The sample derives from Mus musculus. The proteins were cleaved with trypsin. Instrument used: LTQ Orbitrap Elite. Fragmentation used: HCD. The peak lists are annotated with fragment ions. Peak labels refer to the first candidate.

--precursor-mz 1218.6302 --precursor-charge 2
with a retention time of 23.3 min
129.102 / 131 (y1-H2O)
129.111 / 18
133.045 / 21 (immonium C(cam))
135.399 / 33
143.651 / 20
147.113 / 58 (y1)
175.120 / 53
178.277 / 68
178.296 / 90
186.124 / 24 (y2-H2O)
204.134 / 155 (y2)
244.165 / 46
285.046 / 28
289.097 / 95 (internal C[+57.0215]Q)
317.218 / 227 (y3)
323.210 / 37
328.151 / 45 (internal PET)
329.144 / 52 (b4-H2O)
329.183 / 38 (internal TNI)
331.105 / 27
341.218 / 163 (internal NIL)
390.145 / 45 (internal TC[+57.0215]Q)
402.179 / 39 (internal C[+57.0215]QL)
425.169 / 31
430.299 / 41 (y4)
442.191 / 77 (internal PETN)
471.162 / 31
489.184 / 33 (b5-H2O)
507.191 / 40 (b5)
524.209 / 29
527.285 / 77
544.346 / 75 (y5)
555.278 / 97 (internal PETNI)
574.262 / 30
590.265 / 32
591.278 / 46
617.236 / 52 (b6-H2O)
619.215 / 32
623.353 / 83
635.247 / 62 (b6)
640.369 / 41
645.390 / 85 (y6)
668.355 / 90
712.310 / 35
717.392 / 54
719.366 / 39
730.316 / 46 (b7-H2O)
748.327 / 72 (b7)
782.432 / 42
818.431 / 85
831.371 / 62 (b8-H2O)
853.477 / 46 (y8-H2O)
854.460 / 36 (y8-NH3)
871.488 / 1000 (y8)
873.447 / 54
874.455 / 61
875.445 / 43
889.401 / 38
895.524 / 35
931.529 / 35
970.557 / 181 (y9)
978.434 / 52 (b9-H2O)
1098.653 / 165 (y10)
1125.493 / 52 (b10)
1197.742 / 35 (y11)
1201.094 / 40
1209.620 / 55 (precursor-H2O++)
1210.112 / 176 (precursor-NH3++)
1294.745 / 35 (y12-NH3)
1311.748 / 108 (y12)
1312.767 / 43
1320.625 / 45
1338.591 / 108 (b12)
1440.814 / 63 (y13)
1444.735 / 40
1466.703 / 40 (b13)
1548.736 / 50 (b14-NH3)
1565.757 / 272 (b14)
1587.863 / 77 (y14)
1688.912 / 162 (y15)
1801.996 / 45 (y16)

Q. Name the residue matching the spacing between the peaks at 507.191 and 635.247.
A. The gap comes to 128.056. The residue that fits is glutamine (Q), residue mass 128.059.

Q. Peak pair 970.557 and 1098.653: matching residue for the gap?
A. For a gap of 128.096, the match is lysine (K), with residue mass 128.095.

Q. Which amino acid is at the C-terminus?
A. K, that is, lysine.

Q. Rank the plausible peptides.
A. ASSTC[+57.0215]QLTFENVKVPETNILGK (99%)